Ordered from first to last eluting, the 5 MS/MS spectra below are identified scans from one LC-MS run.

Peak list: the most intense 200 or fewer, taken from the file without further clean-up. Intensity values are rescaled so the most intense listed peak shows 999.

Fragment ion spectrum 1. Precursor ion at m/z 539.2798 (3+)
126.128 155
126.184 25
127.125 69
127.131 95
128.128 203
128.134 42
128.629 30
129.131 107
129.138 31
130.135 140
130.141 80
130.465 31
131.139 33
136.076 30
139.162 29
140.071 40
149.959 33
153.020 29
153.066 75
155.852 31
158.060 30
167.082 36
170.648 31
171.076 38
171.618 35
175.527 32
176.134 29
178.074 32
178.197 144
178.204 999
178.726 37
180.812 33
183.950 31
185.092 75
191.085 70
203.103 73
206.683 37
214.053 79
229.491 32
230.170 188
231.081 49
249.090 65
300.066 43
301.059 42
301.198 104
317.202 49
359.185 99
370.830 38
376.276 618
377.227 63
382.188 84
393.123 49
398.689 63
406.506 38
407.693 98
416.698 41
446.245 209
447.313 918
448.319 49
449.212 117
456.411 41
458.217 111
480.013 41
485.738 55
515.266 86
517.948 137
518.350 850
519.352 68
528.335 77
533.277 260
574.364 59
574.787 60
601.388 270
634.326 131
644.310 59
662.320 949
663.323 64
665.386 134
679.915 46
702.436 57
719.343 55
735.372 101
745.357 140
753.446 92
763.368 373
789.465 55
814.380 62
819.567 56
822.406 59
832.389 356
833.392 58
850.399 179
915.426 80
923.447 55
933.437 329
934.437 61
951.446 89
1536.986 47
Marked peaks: 376.276 y1 +K[TMT6plex], 447.313 y2 +A, 518.350 y3 +A, 665.386 y4 +M[Oxidation], 317.202 b1 +[TMT6plex]-S, 446.245 b2 +E, 533.277 b3 +S, 662.320 b4 +E, 763.368 b5 +T, 850.399 b6 +S, 951.446 b7 +T, 601.388 y4-CH4SO, 702.436 y5-CH4SO, 789.465 y6-CH4SO, 515.266 b3-H2O, 644.310 b4-H2O, 745.357 b5-H2O, 832.389 b6-H2O, 933.437 b7-H2O, 634.326 a4, 735.372 a5, 822.406 a6, 923.447 a7, 517.948 p-CH4SO+++, 231.081 int. TM[Oxidation]-H2O, 249.090 int. TM[Oxidation], 230.170 tag ion, 126.128 reporter ion, 127.125 reporter ion, 127.131 reporter ion, 128.128 reporter ion, 128.134 reporter ion, 129.131 reporter ion, 129.138 reporter ion, 130.135 reporter ion, 130.141 reporter ion, 131.139 reporter ion, 448.319 y2 isotope, 519.352 y3 isotope, 663.323 b4 isotope, 833.392 b6-H2O isotope, 934.437 b7-H2O isotope
ID: [TMT6plex]-SESETSTM[Oxidation]AAK[TMT6plex]
ID confidence: very high, 99%
Cleavages seen: 10 of 10
From protein: Protein ARK2N (Ark2n, Q8BH50)
Residues: 145-155

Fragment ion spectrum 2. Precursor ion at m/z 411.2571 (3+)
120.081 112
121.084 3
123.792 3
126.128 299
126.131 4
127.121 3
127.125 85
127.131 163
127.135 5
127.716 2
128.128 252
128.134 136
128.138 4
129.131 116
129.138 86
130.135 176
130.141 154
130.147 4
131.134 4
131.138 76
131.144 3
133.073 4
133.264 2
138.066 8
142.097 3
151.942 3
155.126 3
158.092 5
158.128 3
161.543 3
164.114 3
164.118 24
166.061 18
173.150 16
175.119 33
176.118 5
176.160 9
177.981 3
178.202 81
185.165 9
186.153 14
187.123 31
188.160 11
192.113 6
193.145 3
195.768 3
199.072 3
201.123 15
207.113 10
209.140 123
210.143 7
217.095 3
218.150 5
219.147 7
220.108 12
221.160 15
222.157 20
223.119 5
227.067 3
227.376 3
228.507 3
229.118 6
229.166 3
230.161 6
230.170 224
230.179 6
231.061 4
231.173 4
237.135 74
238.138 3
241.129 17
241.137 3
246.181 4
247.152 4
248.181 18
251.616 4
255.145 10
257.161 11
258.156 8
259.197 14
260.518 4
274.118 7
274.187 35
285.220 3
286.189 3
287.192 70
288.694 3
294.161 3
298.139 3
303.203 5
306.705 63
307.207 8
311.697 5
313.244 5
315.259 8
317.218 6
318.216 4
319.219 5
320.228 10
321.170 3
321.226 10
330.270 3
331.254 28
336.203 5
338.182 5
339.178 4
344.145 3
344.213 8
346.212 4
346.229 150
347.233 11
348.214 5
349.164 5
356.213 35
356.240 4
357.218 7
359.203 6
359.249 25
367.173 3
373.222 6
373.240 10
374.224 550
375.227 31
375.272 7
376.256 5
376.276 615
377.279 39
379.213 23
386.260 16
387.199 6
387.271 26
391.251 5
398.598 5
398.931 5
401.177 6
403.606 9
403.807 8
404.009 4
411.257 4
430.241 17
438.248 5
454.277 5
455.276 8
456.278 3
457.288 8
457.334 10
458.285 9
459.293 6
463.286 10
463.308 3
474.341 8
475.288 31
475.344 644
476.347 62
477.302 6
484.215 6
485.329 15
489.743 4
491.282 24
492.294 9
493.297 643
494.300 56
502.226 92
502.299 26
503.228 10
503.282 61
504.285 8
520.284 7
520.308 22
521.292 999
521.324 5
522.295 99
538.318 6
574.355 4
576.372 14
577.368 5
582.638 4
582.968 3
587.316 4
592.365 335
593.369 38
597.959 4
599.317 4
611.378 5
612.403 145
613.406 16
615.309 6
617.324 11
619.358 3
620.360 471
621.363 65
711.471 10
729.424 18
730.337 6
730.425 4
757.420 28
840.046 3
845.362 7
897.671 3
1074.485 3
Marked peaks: 376.276 y1 +K[TMT6plex], 475.344 y2 +V, 612.403 y3 +H, 306.705 y3++, 711.471 y4 +V, 356.240 y4++, 287.192 b1 +[TMT6plex]-G, 374.224 b2 +S, 521.292 b3 +F, 620.360 b4 +V, 757.420 b5 +H, 379.213 b5++, 359.249 y1-NH3, 457.334 y2-H2O, 356.213 b2-H2O, 503.282 b3-H2O, 259.197 a1, 346.229 a2, 493.297 a3, 592.365 a4, 729.424 a5, 411.257 p+++, 209.140 int. VH-CO, 237.135 int. VH, 336.203 int. VHV, 120.081 imm. F, 230.170 tag ion, 126.128 reporter ion, 126.131 reporter ion, 127.121 reporter ion, 127.125 reporter ion, 127.131 reporter ion, 127.135 reporter ion, 128.128 reporter ion, 128.134 reporter ion, 128.138 reporter ion, 129.131 reporter ion, 129.138 reporter ion, 130.135 reporter ion, 130.141 reporter ion, 130.147 reporter ion, 131.134 reporter ion, 131.138 reporter ion, 131.144 reporter ion, 121.084 imm. F isotope, 210.143 int. VH-CO isotope, 231.173 tag ion isotope, 238.138 int. VH isotope, 307.207 y3++ isotope, 347.233 a2 isotope, 357.218 b2-H2O isotope, 375.227 b2 isotope, 377.279 y1 isotope, 476.347 y2 isotope, 494.300 a3 isotope, 504.285 b3-H2O isotope, 522.295 b3 isotope, 593.369 a4 isotope, 613.406 y3 isotope, 621.363 b4 isotope, 730.425 a5 isotope
ID: [TMT6plex]-GSFVHVK[TMT6plex]
ID confidence: very high, 99%
Cleavages seen: 6 of 6
From protein: Pyrethroid hydrolase Ces2a (Ces2a, Q8QZR3)
Residues: 43-49

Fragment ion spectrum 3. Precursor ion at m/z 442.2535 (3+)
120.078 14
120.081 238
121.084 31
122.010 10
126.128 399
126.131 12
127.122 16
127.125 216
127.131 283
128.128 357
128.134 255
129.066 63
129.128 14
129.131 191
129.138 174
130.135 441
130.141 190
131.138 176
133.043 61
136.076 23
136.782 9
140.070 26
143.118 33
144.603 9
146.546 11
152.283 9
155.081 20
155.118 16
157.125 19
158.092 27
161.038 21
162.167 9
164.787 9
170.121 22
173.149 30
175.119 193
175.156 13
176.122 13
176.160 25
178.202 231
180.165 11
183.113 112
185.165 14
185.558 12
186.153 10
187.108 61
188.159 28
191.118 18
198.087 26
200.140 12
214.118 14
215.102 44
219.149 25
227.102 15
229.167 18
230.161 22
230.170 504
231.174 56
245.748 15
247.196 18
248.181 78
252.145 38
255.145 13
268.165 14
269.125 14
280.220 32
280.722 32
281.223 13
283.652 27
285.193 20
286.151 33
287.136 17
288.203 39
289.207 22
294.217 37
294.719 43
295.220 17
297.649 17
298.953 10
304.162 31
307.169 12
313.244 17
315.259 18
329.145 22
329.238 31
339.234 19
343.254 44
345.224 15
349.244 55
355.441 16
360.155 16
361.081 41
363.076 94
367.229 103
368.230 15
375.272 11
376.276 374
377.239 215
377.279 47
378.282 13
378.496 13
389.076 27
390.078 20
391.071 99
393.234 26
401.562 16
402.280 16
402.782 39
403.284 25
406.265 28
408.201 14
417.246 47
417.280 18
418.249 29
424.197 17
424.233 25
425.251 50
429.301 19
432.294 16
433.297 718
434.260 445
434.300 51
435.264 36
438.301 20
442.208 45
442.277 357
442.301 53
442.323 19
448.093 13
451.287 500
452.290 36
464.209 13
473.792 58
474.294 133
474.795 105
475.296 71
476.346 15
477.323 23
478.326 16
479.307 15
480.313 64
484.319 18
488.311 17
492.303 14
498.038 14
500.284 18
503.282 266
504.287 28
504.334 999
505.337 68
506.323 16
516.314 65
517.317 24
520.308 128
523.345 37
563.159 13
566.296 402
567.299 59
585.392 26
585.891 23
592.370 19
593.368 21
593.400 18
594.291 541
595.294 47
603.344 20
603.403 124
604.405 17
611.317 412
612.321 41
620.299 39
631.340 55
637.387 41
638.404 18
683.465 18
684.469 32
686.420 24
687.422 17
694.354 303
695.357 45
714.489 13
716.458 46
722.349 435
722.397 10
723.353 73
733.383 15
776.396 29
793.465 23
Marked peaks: 376.276 y1 +K[TMT6plex], 433.297 y2 +G, 504.334 y3 +A, 603.403 y4 +V, 377.239 b1 +[TMT6plex]-F, 434.260 b2 +G, 594.291 b3 +C[Carbamidomethyl], 722.349 b4 +Q, 585.392 y4-H2O, 349.244 a1, 406.265 a2, 566.296 a3, 694.354 a4, 129.066 int. AG, 120.081 imm. F, 133.043 imm. C(cam), 230.170 tag ion, 126.128 reporter ion, 126.131 reporter ion, 127.122 reporter ion, 127.125 reporter ion, 127.131 reporter ion, 128.128 reporter ion, 128.134 reporter ion, 129.128 reporter ion, 129.131 reporter ion, 129.138 reporter ion, 130.135 reporter ion, 130.141 reporter ion, 131.138 reporter ion, 121.084 imm. F isotope, 231.174 tag ion isotope, 377.279 y1 isotope, 378.282 y1 2nd isotope, 434.300 y2 isotope, 435.264 b2 isotope, 505.337 y3 isotope, 567.299 a3 isotope, 595.294 b3 isotope, 604.405 y4 isotope, 695.357 a4 isotope, 723.353 b4 isotope
ID: [TMT6plex]-FGC[Carbamidomethyl]QVAGK[TMT6plex]
ID confidence: very high, 99%
Cleavages seen: 7 of 7
From protein: Ketohexokinase (Khk, P97328)
Residues: 280-287

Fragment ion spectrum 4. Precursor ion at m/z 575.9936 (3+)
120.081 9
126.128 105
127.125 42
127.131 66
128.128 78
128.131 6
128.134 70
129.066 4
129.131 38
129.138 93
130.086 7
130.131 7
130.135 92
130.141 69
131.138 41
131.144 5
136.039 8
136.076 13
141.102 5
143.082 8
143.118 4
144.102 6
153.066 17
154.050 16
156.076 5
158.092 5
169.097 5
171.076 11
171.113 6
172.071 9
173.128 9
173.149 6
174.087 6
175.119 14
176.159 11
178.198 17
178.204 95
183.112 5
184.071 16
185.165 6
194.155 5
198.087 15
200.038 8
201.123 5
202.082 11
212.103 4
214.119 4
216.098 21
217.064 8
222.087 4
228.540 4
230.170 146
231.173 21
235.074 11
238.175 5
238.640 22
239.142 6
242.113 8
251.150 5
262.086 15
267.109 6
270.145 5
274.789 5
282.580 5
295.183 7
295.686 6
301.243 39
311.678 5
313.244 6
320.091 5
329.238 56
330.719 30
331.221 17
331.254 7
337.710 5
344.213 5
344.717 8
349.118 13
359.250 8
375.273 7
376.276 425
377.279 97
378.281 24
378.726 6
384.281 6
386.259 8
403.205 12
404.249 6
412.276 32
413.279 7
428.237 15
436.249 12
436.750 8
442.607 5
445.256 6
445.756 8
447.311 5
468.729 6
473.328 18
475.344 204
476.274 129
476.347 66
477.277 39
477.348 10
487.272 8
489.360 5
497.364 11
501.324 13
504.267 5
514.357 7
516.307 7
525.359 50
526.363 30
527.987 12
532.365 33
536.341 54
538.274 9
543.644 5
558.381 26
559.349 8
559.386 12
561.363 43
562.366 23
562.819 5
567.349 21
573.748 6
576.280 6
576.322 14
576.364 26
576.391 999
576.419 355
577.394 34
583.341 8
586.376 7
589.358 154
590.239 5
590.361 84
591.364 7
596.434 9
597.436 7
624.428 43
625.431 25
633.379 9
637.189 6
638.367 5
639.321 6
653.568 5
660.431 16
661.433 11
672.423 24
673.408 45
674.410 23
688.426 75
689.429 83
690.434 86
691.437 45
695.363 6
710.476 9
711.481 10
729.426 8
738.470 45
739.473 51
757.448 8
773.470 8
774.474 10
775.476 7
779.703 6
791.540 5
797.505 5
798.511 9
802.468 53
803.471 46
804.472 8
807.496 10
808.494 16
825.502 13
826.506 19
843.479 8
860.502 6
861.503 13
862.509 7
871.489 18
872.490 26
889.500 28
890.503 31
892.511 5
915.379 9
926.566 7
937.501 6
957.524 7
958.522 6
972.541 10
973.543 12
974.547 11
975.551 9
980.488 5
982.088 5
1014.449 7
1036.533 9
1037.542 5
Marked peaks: 376.276 y1 +K[TMT6plex], 475.344 y2 +V, 238.175 y2++, 690.434 y4 +NT, 329.238 b1 +[TMT6plex]-V, 476.274 b2 +M[Oxidation], 589.358 b3 +L, 688.426 b4 +V, 802.468 b5 +N, 889.500 b6 +S, 1036.533 b7 +M[Oxidation], 359.250 y1-NH3, 558.381 y3-H2O, 672.423 y4-H2O, 673.408 y4-NH3, 773.470 y5-CH4SO, 860.502 y6-CH4SO, 974.547 y7-CH4SO, 412.276 b2-CH4SO, 525.359 b3-CH4SO, 624.428 b4-CH4SO, 738.470 b5-CH4SO, 825.502 b6-CH4SO, 871.489 b6-H2O, 972.541 b7-CH4SO, 301.243 a1, 561.363 a3, 660.431 a4, 774.474 a5, 861.503 a6, 173.128 int. TV-CO, 174.087 int. NS-CO, 183.112 int. TV-H2O, 184.071 int. NS-H2O, 198.087 int. NT-H2O, 201.123 int. TV, 202.082 int. NS, 214.119 int. VN, 216.098 int. NT, 217.064 int. SM[Oxidation]-H2O, 235.074 int. SM[Oxidation], 262.086 int. M[Oxidation]N, 349.118 int. NSM[Oxidation], 230.170 tag ion, 126.128 reporter ion, 127.125 reporter ion, 127.131 reporter ion, 128.128 reporter ion, 128.131 reporter ion, 128.134 reporter ion, 129.131 reporter ion, 129.138 reporter ion, 130.131 reporter ion, 130.135 reporter ion, 130.141 reporter ion, 131.138 reporter ion, 131.144 reporter ion, 231.173 tag ion isotope, 377.279 y1 isotope, 378.281 y1 2nd isotope, 413.279 b2-CH4SO isotope, 476.347 y2 isotope, 477.277 b2 isotope, 477.348 y2 2nd isotope, 526.363 b3-CH4SO isotope, 559.386 y3-H2O isotope, 562.366 a3 isotope, 590.361 b3 isotope, 591.364 b3 2nd isotope, 625.431 b4-CH4SO isotope, 661.433 a4 isotope, 674.410 y4-NH3 isotope, 691.437 y4 isotope, 775.476 a5 isotope, 803.471 b5 isotope, 804.472 b5 2nd isotope, 862.509 a6 isotope, 890.503 b6 isotope, 973.543 b7-CH4SO isotope, 975.551 y7-CH4SO isotope, 1037.542 b7 isotope
ID: [TMT6plex]-VM[Oxidation]LVNSM[Oxidation]NTVK[TMT6plex]
ID confidence: very high, 99%
Cleavages seen: 9 of 10
From protein: Vinculin (Vcl, Q64727)
Residues: 189-199

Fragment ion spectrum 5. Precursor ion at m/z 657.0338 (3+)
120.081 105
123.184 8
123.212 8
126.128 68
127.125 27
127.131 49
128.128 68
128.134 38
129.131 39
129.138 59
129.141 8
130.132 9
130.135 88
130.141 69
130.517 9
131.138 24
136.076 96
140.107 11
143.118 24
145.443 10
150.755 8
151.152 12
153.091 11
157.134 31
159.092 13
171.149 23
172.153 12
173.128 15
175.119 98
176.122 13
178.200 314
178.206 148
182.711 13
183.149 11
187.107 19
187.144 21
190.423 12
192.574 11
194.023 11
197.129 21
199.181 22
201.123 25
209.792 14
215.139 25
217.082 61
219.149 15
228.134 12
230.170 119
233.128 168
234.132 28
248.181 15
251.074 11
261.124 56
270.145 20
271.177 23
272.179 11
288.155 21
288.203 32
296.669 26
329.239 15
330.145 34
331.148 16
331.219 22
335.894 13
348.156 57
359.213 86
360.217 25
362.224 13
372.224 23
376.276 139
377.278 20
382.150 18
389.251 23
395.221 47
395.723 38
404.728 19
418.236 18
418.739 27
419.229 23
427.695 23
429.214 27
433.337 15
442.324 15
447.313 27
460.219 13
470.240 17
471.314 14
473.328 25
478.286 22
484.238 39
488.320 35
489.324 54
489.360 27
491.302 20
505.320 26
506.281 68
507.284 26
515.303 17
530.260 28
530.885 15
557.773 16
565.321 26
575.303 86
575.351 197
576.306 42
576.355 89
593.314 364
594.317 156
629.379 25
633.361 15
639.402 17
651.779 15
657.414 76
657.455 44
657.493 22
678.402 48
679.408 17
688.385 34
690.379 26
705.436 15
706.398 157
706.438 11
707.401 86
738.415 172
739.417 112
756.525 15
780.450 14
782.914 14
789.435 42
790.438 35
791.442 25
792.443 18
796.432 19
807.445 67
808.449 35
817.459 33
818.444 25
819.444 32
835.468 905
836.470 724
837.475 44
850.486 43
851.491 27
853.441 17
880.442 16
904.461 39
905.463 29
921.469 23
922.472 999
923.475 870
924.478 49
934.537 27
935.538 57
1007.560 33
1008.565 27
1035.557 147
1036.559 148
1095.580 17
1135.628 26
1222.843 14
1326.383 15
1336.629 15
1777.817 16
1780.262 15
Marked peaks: 175.119 y1 +R, 288.203 y2 +L, 389.251 y3 +T, 488.320 y4 +V, 575.351 y5 +S, 738.415 y6 +Y, 835.468 y7 +P, 418.236 y7++, 934.537 y8 +V, 359.213 b1 +[TMT6plex]-E, 506.281 b2 +F, 593.314 b3 +S, 706.398 b4 +I, 807.445 b5 +T, 922.472 b6 +D, 1035.557 b7 +L, 271.177 y2-NH3, 372.224 y3-NH3, 817.459 y7-H2O, 818.444 y7-NH3, 515.303 y9-H2O++, 575.303 b3-H2O, 688.385 b4-H2O, 789.435 b5-H2O, 904.461 b6-H2O, 331.219 a1, 478.286 a2, 565.321 a3, 678.402 a4, 1007.560 a7, 173.128 int. SI-CO, 187.107 int. SV, 187.144 int. IT-CO, 197.129 int. VP, 201.123 int. SI, 215.139 int. IT, 217.082 int. TD, 233.128 int. PY-CO, 261.124 int. PY, 270.145 int. SVT-H2O, 288.155 int. SVT, 330.145 int. PYS-H2O, 348.156 int. PYS, 120.081 imm. F, 136.076 imm. Y, 230.170 tag ion, 126.128 reporter ion, 127.125 reporter ion, 127.131 reporter ion, 128.128 reporter ion, 128.134 reporter ion, 129.131 reporter ion, 129.138 reporter ion, 129.141 reporter ion, 130.132 reporter ion, 130.135 reporter ion, 130.141 reporter ion, 131.138 reporter ion, 176.122 y1 isotope, 234.132 int. PY-CO isotope, 331.148 int. PYS-H2O isotope, 360.217 b1 isotope, 507.284 b2 isotope, 576.306 b3-H2O isotope, 576.355 y5 isotope, 594.317 b3 isotope, 679.408 a4 isotope, 707.401 b4 isotope, 739.417 y6 isotope, 790.438 b5-H2O isotope, 791.442 b5-H2O 2nd isotope, 792.443 b5-H2O 3rd isotope, 808.449 b5 isotope, 836.470 y7 isotope, 837.475 y7 2nd isotope, 905.463 b6-H2O isotope, 923.475 b6 isotope, 924.478 b6 2nd isotope, 1008.565 a7 isotope, 1036.559 b7 isotope
ID: [TMT6plex]-EFSITDLVPYSVTLR
ID confidence: very high, 99%
Cleavages seen: 14 of 14
From protein: Heat shock 70 kDa protein 4L (Hspa4l, P48722)
Residues: 391-405

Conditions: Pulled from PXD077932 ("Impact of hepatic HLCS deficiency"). Organism(s): Mus musculus. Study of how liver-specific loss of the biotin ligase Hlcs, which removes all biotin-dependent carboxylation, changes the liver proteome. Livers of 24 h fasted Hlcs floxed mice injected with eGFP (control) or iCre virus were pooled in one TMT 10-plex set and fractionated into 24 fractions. Recorded for this sample: run type: fraction series; material: liver; genotype: Hlcs floxed; time: 24 h fasted; tmt mix: eGFP-injected control and iCre-injected Hlcs liver knockout; fraction: 10. Proteolysis was carried out with trypsin. The instrument in this experiment was Orbitrap Fusion Lumos; ions were fragmented by HCD.